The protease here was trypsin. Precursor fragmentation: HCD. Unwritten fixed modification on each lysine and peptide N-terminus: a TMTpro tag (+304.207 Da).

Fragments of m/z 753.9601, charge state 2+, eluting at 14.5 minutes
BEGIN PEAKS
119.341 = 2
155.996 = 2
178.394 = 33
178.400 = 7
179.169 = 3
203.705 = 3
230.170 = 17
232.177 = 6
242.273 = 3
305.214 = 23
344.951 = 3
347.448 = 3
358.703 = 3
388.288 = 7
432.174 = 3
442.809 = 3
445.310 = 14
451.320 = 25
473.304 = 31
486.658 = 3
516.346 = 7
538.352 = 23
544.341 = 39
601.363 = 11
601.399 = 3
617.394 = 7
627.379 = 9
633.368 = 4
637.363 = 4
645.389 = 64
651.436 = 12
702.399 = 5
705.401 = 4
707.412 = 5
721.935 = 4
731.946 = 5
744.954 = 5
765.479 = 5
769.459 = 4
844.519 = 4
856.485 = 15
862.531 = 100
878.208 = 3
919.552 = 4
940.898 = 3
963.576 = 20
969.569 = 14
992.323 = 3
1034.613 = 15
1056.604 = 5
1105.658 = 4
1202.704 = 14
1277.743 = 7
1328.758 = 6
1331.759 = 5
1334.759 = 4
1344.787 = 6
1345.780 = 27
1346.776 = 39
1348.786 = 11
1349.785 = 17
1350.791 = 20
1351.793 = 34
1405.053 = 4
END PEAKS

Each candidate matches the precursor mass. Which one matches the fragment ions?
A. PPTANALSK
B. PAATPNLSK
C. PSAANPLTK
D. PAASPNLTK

B
Tally of matched b and y ions: 7 for A, 14 for B, 3 for C and 7 for D.

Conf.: 99%
Interpreted peaks:
451.320 y1+
538.352 y2+
651.436 y3+
765.479 y4+
862.531 y5+
963.576 y6+
1034.613 y7+
1105.658 y8+
473.304 b2+
544.341 b3+
645.389 b4+
856.485 b6+
969.569 b7+
1056.604 b8+
844.519 y5-H2O+
627.379 b4-H2O+
445.310 a2+
516.346 a3+
617.394 a4+
744.954 prec-H2O++
305.214 whole tag